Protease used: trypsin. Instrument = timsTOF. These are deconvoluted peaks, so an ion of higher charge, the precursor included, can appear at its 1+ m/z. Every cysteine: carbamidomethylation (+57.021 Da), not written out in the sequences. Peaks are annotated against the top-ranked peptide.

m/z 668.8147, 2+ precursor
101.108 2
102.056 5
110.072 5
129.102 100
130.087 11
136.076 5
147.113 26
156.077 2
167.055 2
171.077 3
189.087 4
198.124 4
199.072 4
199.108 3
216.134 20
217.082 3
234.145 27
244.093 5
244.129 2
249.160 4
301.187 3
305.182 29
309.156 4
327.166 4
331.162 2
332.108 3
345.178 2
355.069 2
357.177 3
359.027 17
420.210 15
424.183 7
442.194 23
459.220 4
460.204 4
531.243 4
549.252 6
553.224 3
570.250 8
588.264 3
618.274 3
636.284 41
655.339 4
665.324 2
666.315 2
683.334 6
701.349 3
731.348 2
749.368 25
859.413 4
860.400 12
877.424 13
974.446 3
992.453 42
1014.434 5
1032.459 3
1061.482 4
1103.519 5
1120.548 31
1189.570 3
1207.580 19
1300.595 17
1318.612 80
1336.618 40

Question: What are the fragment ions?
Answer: 101.108 immonium K, 102.056 a(1)+, 129.102 y(1)-H2O+, 130.087 y(1)-NH3+, 147.113 y(1)+, 189.087 a(2)+, 199.072 b(2)-H2O+, 216.134 y(2)-H2O+, 217.082 b(2)+, 234.145 y(2)+, 244.093 internal DQ, 244.129 internal KD, 305.182 y(3)+, 327.166 b(3)-H2O+, 331.162 internal SKD, 332.108 internal SED, 345.178 b(3)+, 357.177 internal DQL, 420.210 y(4)+, 442.194 b(4)-H2O+, 459.220 internal SKDQ, 460.204 b(4)+, 531.243 y(5)-H2O+, 549.252 y(5)+, 570.250 b(5)-H2O+, 588.264 b(5)+, 618.274 y(6)-H2O+, 636.284 y(6)+, 683.334 b(6)-H2O+, 701.349 b(6)+, 749.368 y(7)+, 859.413 y(8)-H2O+, 860.400 y(8)-NH3+, 877.424 y(8)+, 974.446 y(9)-H2O+, 992.453 y(9)+, 1014.434 b(9)-H2O+, 1032.459 b(9)+, 1103.519 y(10)-NH3+, 1120.548 y(10)+, 1189.570 y(11)-H2O+, 1207.580 y(11)+, 1336.618 precursor+

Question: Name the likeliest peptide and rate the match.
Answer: ESKDQLSEDASK
Assignment confidence: 99%

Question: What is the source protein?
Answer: Secretogranin-2 (Scg2, Q03517), residues 300 to 311.

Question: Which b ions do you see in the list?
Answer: b2, b3, b4, b5, b6 and b9.